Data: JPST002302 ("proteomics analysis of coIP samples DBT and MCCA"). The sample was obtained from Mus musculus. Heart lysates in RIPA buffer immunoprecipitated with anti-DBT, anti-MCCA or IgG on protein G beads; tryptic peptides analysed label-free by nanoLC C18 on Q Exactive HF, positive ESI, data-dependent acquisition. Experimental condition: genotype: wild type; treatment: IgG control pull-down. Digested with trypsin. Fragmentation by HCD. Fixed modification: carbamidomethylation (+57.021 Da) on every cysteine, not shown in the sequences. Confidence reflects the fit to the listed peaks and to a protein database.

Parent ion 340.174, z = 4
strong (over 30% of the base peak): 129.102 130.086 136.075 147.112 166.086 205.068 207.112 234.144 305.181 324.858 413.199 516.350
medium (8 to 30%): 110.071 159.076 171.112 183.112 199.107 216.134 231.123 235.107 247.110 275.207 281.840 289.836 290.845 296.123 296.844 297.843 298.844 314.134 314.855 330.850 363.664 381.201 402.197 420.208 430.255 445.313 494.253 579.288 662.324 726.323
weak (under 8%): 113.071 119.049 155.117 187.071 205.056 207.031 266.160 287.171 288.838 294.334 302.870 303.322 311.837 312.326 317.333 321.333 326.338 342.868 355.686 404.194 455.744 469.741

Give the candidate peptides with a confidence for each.
VM[+15.9949]KHPTDLDASK
Est. probability: 99%

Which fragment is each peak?
y1+ at 147.112, y2+ at 234.144, y3+ at 305.181, y4+ at 420.208, b2+ at 247.110, b6++ at 355.686, b7++ at 413.199, b8++ at 469.741, y1-H2O+ at 129.102, y1-NH3+ at 130.086, y2-H2O+ at 216.134, y3-H2O+ at 287.171, y4-H2O+ at 402.197, b2-CH4SO+ at 183.112, b4-H2O+ at 494.253, b7-H2O++ at 404.194, int. PTD-H2O at 296.123, int. PTD at 314.134, immonium H at 110.071